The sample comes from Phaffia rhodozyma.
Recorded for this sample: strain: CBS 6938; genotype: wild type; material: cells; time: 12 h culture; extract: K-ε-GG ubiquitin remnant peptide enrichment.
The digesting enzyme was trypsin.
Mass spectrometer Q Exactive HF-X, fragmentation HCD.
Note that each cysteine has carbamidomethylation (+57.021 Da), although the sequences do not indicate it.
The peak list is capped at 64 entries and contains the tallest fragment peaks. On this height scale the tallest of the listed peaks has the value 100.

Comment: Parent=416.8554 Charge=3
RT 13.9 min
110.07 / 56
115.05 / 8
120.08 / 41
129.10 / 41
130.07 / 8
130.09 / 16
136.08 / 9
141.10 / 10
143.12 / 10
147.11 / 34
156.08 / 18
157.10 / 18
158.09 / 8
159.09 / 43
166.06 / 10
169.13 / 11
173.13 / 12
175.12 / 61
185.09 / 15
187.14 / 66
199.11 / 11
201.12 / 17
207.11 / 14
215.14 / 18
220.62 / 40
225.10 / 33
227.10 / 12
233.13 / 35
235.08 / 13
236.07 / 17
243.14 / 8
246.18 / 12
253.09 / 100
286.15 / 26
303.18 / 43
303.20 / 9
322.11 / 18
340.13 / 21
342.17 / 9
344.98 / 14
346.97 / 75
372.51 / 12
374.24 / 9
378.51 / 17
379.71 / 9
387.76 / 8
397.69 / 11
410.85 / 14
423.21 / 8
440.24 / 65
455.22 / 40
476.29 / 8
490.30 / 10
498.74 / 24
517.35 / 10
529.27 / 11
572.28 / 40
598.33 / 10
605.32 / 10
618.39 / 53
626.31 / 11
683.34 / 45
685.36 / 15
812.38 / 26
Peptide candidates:
1) DHSPEGWHQR (firm)
Mods: none; Molecular formula: C53H73N19O17; Calculated mass: 1247.5432 Da; Mass error: +1.0 ppm; Explained intensity: 52%; Cleavages seen: 9 of 9; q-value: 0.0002; From protein: Importin-95 (A0A0F7SRJ2); Precursor neutral mass: 1247.544 Da; Residues the ladder does not order: none
Fragment assignments: 175.12 (y1), 303.18 (y2), 440.24 (y3), 220.62 (y3^2+), 626.31 (y4), 683.34 (y5), 342.17 (y5^2+), 812.38 (y6), 455.22 (y7^2+), 498.74 (y8^2+), 378.51 (y9^3+), 253.09 (b2), 340.13 (b3), 158.09 (y1-17), 286.15 (y2-17), 423.21 (y3-17), 397.69 (y6-18^2+), 235.08 (b2-18), 322.11 (b3-18), 225.10 (a2), 410.85 (precursor-18^3+), 157.10 (int SP-28), 185.09 (int SP), 199.11 (int PE-28), 227.10 (int PE), 110.07 (H immonium), 159.09 (W immonium)